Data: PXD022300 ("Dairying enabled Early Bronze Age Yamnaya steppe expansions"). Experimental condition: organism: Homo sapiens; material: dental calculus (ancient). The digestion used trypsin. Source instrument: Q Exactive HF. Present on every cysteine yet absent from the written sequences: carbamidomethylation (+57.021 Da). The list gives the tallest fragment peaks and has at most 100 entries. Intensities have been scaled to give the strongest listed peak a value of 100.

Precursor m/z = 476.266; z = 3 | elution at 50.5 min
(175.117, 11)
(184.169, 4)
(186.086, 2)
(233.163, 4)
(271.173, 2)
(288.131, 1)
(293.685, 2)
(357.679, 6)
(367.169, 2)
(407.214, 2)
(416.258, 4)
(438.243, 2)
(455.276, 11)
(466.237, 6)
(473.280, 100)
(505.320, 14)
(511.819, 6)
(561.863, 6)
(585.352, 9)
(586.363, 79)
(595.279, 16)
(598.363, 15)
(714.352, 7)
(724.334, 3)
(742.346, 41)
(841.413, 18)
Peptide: AGTHVEFVLGQIR (99%)
Modifications: none | Elemental formula: C64H103N19O18 | Theoretical neutral mass: 1425.7728 Da | Cleavages seen: 8 of 12 | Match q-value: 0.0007 | Order not fixed by the main ion series: A1-H4, Q11-I12
Assigned peaks:
175.117: y1
186.086: int(GQ)
271.173: y2-NH3
293.685: y5 2+
367.169: b4
416.258: y3
438.243: a5
466.237: b5
473.280: y4
586.363: y5
595.279: b6
714.352: a7
724.334: b7-H2O
742.346: b7
841.413: b8